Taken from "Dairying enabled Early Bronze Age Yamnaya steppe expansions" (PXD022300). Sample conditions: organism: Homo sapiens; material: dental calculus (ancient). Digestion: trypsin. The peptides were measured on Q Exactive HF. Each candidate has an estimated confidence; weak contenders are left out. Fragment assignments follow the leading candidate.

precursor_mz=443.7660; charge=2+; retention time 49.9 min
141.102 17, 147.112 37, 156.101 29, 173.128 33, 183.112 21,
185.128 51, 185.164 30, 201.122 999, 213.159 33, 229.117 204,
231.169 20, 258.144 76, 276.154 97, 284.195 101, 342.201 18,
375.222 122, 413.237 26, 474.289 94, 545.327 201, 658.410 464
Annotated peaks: a2 (201.122), y6 (658.410), b2 (229.117), y5 (545.327), y3 (375.222), LAV internal (284.195), y2 (276.154), y4 (474.289), y2-H2O (258.144), LA internal (185.128), y1 (147.112), b4 (413.237), b3 (342.201)
Possible sequences:
1) DILAVVEK 99%
Chemical formula: C40H71N9O13; Monoisotopic mass: 885.5171 Da; Mass error: +0.4 ppm; Matched intensity: 93%; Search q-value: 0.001; Observed mass: 885.517 Da